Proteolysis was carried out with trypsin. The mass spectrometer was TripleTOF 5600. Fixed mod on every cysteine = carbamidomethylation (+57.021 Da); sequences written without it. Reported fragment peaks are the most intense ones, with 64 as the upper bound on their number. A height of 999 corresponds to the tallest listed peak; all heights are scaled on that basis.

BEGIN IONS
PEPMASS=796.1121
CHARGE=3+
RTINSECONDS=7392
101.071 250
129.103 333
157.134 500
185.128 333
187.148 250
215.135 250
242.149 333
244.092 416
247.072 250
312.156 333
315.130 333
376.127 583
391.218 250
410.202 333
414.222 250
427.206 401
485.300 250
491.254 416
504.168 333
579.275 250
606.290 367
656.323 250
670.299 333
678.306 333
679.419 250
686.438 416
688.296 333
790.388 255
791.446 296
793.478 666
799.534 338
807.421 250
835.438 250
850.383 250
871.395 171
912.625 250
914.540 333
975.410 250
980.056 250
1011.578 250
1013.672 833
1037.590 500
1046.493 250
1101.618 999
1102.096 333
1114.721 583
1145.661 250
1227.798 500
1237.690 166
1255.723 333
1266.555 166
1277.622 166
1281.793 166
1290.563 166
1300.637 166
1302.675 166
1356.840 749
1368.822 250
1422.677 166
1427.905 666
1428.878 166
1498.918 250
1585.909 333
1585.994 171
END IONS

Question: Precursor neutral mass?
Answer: Applying (m/z − 1.00728) × 3 yields 2385.314 Da.

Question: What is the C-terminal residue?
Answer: The residue is lysine (K).

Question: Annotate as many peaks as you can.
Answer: y7 at 799.534, y8 at 912.625, y9 at 1013.672, y10 at 1114.721, y11 at 1227.798, y12 at 1356.840, y13 at 1427.905, y14 at 1498.918, y15²⁺ at 793.478, y17²⁺ at 914.540, y18²⁺ at 980.056, y19²⁺ at 1037.590, y21²⁺ at 1101.618, b2 at 185.128, b3 at 242.149, b7 at 688.296, y1-H2O at 129.103, b5-H2O at 410.202, a2 at 157.134, int. GAD at 244.092, int. AGAD at 315.130

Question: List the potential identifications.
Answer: LAGADMEISAAELTTILNKIIAK (confidence 0.99)

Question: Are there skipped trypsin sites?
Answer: Cleavage was missed after K19, for a total of 1.